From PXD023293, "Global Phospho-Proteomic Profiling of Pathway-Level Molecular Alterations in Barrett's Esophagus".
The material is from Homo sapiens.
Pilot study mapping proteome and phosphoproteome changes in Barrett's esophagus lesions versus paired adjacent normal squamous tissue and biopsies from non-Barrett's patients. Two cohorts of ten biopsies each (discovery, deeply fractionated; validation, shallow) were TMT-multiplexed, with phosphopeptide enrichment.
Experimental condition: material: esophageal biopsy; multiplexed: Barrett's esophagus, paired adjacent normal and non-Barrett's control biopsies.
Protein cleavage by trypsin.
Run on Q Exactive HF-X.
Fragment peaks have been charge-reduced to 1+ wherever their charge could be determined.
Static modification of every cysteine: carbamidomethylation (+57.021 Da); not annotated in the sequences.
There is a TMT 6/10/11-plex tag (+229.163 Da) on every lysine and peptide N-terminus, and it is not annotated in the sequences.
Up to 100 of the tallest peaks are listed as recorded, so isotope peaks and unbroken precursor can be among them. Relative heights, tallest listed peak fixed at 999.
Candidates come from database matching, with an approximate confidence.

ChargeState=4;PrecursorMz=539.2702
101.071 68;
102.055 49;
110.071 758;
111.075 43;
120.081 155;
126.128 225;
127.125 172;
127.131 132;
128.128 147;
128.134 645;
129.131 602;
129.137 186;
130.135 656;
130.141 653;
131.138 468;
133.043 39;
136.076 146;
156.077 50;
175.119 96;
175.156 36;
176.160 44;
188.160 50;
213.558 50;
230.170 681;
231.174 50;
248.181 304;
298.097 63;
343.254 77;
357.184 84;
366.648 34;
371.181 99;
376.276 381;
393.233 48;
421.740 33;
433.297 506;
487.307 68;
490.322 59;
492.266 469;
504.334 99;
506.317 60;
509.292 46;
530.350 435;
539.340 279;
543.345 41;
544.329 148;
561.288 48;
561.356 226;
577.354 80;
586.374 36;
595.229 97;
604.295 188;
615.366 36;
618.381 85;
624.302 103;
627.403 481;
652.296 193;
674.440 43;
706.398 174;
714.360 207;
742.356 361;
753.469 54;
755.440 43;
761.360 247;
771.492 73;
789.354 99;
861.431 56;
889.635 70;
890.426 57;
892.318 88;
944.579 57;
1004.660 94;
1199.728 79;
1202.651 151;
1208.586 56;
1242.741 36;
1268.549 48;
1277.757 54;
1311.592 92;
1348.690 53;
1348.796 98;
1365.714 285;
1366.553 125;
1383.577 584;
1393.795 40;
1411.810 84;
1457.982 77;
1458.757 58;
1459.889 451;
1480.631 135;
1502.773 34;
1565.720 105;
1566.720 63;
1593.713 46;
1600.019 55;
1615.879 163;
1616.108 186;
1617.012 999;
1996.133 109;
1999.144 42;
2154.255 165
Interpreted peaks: 376.276 y1 | 433.297 y2 | 561.356 y3 | 674.440 y4 | 771.492 y5 | 1202.651 y8 | 1365.714 y9 | 1502.773 y10 | 492.266 b2 | 652.296 b3 | 789.354 b4 | 1268.549 b7 | 1383.577 b8 | 1480.631 b9 | 1593.713 b10 | 543.345 y3-H2O | 544.329 y3-NH3 | 1348.690 y9-NH3 | 1366.553 b8-NH3 | 624.302 a3 | 761.360 a4 | 1565.720 a10 | 595.229 internal YCRD | 101.071 Q immonium | 110.071 H immonium | 120.081 F immonium | 133.043 C(cam) immonium | 136.076 Y immonium | 230.170 cleaved tag | 126.128 reporter | 127.125 reporter | 127.131 reporter | 128.128 reporter | 128.134 reporter | 129.131 reporter | 129.137 reporter | 130.135 reporter | 130.141 reporter | 131.138 reporter | 111.075 H immonium isotope | 231.174 cleaved tag isotope | 1566.720 a10 isotope
Proposed peptide: FDCHYCRDPLQGK
Assignment confidence: 99%
Next best: none in contention
Molecular formula: C88[13C]8H146N24[15N]2O26S2
Theoretical neutral mass: 2153.0552 Da
Precursor error: -1.6 ppm
Intensity explained: 58%
Bonds covered: 10 of 12
From protein: Four and a half LIM domains protein 1 (FHL1, Q13642)
Position in protein: 5-17
Taxon: Homo sapiens
Measured neutral mass: 2153.052 Da